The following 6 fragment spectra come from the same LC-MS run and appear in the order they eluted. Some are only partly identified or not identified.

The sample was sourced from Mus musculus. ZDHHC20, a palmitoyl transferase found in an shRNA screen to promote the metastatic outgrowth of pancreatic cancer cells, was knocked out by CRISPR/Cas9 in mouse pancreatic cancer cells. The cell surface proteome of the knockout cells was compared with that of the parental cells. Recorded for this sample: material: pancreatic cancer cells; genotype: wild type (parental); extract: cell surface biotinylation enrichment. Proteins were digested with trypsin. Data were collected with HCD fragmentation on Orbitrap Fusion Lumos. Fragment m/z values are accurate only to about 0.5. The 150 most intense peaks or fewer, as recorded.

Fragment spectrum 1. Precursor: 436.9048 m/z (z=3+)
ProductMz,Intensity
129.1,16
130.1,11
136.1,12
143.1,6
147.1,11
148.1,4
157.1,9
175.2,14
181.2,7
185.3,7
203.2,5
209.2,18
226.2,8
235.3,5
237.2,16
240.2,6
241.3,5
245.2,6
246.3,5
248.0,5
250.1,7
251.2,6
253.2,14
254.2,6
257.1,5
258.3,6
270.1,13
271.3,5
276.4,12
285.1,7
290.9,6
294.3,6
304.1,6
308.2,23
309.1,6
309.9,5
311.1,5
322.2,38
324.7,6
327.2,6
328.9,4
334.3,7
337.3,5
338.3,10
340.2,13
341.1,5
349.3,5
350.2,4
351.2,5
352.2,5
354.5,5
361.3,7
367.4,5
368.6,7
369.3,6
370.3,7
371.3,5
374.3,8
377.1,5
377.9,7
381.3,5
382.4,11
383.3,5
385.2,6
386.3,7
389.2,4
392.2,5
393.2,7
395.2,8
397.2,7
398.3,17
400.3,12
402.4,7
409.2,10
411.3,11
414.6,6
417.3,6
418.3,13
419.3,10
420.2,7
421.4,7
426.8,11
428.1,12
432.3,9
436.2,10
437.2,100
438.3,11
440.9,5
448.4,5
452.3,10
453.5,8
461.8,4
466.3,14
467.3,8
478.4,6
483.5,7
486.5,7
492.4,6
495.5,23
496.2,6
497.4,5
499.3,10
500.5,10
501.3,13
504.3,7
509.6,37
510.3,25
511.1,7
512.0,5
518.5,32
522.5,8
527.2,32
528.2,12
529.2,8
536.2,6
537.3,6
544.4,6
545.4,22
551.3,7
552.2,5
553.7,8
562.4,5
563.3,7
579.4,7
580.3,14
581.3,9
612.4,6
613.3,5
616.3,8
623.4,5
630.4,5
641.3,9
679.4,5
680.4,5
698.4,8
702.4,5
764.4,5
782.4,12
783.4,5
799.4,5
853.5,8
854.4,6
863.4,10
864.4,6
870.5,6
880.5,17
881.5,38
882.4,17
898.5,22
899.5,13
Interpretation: LRQENGTVHAIA, high, 90%
Identified fragments: 203.2: y2+, 411.3: y4+, 510.3: y5+, 782.4: y8+, 270.1: b2+, 398.3: b3+, 527.2: b4+, 641.3: b5+, 698.4: b6+, 799.4: b7+, 400.3: b7++, 898.5: b8+, 518.5: b9++, 511.1: y5+ 13C, 528.2: b4+ 13C, 783.4: y8+ 13C, 899.5: b8+ 13C

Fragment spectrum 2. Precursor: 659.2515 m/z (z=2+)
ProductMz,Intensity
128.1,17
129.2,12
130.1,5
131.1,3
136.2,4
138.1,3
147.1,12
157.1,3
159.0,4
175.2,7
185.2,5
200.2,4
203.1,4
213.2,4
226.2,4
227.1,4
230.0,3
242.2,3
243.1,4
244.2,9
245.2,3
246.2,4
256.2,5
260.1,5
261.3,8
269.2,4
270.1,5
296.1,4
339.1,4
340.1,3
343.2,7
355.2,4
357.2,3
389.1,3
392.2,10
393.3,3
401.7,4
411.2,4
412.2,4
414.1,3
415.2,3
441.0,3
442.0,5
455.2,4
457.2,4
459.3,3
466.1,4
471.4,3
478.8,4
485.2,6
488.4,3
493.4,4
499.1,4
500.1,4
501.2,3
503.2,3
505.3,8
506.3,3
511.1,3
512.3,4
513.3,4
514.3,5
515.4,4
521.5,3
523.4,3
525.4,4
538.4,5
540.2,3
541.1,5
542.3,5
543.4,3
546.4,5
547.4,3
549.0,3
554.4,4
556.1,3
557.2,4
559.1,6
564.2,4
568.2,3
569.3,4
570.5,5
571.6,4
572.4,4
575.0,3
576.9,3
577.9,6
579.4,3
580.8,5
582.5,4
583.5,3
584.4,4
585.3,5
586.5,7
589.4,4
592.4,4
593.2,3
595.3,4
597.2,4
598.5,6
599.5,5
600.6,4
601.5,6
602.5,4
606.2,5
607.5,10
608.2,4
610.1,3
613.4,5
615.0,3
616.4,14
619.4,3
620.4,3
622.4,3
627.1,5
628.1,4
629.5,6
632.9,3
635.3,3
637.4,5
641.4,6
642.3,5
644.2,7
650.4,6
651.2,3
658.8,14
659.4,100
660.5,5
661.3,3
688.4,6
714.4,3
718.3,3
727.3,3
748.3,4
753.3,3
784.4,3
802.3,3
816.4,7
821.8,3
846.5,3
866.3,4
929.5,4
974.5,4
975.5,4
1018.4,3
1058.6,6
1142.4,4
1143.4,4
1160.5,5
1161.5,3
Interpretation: not identified

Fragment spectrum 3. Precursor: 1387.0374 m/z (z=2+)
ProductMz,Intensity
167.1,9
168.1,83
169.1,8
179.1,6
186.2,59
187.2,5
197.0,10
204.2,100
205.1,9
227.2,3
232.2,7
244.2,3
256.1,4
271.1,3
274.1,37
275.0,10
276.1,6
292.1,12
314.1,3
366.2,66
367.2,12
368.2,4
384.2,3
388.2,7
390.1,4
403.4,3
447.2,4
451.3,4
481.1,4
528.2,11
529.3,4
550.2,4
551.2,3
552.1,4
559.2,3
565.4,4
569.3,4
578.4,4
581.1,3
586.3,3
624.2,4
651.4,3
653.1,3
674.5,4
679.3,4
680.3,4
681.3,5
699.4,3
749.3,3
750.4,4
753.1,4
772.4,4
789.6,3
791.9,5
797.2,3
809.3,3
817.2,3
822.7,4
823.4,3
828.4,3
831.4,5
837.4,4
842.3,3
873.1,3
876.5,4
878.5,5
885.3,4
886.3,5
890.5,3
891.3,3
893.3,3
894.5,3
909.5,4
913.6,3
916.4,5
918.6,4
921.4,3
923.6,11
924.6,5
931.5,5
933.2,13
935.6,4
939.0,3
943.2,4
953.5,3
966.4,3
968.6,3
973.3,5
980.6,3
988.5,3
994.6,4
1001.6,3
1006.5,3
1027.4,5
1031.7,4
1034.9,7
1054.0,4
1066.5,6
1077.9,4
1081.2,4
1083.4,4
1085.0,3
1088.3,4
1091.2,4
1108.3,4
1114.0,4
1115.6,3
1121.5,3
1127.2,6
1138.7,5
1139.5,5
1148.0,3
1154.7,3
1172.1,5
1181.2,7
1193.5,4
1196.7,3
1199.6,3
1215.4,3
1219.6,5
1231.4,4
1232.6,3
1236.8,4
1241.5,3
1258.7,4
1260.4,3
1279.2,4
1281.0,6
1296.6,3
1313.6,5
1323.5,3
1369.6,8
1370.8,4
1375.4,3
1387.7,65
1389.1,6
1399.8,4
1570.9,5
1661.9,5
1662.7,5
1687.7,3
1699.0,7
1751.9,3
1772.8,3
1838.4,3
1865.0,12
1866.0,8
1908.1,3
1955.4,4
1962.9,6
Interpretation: no reliable match

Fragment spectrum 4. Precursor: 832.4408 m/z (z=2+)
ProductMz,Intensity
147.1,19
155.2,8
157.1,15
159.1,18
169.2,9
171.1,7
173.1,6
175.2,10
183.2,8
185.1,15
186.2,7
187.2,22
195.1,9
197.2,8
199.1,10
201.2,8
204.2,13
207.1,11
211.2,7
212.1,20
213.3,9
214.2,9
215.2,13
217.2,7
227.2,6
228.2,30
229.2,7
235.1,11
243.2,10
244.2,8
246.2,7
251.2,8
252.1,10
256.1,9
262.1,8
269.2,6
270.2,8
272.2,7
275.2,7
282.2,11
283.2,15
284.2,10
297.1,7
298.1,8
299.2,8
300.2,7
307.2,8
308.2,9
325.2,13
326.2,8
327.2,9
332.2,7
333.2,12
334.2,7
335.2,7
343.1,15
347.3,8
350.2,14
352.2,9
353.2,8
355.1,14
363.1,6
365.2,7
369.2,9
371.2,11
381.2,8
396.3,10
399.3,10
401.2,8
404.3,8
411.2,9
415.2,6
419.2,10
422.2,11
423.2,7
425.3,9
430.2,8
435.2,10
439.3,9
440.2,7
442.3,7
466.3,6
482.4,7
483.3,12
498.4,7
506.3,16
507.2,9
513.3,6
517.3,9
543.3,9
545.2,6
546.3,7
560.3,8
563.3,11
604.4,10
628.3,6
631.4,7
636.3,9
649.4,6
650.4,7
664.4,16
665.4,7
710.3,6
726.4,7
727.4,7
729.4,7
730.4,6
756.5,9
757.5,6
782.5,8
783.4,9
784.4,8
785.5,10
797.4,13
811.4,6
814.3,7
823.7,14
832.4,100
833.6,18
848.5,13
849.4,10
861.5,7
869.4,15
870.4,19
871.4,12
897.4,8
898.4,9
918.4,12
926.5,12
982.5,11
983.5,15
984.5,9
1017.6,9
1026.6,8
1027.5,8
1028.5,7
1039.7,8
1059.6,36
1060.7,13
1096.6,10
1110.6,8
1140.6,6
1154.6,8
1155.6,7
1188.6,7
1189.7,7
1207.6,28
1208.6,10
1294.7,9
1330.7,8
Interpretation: GVAYDVPNAIFLEQK, moderate, 80%
Identified fragments: 147.1: y1+, 275.2: y2+, 404.3: y3+, 517.3: y4+, 664.4: y5+, 848.5: y7+, 1059.6: y9+, 157.1: b2+, 228.2: b3+, 506.3: b5+, 869.4: b9-H2O+, 982.5: b10-H2O+, 823.7: p-H2O++, 665.4: y5+ 13C, 1060.7: y9+ 13C

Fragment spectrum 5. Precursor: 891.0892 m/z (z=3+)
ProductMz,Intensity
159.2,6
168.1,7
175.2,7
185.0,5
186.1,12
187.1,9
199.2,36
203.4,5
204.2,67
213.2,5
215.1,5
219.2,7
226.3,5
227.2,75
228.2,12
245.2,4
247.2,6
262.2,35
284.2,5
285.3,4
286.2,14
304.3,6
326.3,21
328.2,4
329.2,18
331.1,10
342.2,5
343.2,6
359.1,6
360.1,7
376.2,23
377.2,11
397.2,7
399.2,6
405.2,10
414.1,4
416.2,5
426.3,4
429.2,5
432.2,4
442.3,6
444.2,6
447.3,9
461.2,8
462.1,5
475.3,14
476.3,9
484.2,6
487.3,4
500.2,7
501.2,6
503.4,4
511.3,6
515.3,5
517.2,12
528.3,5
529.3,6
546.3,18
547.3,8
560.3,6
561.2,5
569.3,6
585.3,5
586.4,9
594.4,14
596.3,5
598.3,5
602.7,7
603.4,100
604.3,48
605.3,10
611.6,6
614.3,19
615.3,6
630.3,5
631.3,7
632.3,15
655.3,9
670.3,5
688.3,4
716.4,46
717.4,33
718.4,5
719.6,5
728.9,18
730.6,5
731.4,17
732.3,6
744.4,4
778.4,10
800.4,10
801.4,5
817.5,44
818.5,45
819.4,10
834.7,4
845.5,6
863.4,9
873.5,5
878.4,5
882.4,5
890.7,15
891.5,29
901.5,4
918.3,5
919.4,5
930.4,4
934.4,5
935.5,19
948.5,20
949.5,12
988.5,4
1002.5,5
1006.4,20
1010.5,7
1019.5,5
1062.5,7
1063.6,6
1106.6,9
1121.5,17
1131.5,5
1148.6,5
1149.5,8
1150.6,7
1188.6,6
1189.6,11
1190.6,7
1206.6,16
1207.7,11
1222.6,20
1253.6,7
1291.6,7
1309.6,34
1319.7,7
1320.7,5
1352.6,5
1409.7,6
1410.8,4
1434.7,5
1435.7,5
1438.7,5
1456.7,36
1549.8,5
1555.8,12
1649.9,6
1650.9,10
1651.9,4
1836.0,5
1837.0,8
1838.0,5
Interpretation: unassigned

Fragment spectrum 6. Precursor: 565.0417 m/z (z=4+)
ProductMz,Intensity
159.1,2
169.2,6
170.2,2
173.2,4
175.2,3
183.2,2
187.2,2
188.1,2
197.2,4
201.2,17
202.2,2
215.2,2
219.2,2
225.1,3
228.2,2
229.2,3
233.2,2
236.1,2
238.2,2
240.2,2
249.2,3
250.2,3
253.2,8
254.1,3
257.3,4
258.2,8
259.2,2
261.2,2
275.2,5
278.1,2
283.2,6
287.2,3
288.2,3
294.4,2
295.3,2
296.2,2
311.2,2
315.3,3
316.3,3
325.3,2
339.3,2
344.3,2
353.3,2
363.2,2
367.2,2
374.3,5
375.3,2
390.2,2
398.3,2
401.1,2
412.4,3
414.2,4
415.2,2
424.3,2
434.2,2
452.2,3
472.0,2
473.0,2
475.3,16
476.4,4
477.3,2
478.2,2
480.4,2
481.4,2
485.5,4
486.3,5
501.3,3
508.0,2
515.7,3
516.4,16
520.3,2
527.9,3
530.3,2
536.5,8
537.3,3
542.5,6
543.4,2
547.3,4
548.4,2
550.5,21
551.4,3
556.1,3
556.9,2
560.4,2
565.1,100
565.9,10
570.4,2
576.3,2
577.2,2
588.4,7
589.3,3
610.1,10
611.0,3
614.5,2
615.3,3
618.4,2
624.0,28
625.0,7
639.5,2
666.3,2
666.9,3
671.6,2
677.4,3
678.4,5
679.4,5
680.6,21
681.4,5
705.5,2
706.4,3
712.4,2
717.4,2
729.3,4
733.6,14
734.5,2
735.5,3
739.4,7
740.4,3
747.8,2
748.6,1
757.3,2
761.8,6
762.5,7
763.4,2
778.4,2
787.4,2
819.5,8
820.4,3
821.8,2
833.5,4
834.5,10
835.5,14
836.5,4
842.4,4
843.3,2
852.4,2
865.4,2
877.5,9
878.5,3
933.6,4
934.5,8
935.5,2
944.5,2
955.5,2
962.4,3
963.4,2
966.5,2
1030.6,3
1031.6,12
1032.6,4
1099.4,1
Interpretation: YIHAFESNHFIYFLTVQK, very high, 99%
Identified fragments: 275.2: y2+, 374.3: y3+, 475.3: y4+, 588.4: y5+, 735.5: y6+, 705.5: y11++, 414.2: b3+, 962.4: b8+, 1099.4: b9+, 550.5: b9++, 624.0: b10++, 680.6: b11++, 835.5: b13++, 570.4: y5-H2O+, 717.4: y6-H2O+, 249.2: a2+, 375.3: y3+ 13C, 476.4: y4+ 13C, 589.3: y5+ 13C, 963.4: b8+ 13C